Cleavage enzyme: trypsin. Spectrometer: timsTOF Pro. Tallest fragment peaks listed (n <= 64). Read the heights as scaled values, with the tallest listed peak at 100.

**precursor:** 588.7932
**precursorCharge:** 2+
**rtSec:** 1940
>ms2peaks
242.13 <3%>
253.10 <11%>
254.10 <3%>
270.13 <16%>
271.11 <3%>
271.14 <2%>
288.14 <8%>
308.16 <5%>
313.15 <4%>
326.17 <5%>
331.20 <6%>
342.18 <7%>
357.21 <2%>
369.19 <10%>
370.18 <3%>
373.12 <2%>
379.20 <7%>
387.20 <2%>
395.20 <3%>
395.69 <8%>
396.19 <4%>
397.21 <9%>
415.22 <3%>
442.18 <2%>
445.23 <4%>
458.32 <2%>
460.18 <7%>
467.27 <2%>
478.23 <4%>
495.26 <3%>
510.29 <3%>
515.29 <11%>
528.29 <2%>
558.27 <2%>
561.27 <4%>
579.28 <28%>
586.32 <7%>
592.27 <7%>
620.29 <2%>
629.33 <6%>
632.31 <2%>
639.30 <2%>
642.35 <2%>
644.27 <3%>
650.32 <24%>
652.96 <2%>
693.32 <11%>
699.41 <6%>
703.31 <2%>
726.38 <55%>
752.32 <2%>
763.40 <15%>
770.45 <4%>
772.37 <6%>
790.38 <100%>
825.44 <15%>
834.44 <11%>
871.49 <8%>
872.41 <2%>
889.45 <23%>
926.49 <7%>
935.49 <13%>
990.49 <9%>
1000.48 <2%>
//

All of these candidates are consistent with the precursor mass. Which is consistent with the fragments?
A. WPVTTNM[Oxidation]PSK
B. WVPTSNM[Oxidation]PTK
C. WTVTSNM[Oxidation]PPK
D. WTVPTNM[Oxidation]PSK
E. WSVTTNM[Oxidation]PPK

Selected: D, WTVPTNM[Oxidation]PSK. Matched b and y ions per candidate: 5 for A, 2 for B, 7 for C, 11 for D and 1 for E.

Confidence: almost certain, 99%
Fragment ions:
790.38 y7+
726.38 y7-CH4SO+
889.45 y8+
270.13 b2-H2O+
825.44 y8-CH4SO+
693.32 y6+
369.19 b3-H2O+
990.49 y9+
288.14 b2+
395.69 y7++
460.18 internal PTNM[Oxidation]
926.49 y9-CH4SO+
592.27 y5+
772.37 y7-H2O+
331.20 y3+
313.15 internal PTN
445.23 y8++
478.23 y4+
644.27 internal PTNM[Oxidation]PS
387.20 b3+
872.41 y8-NH3+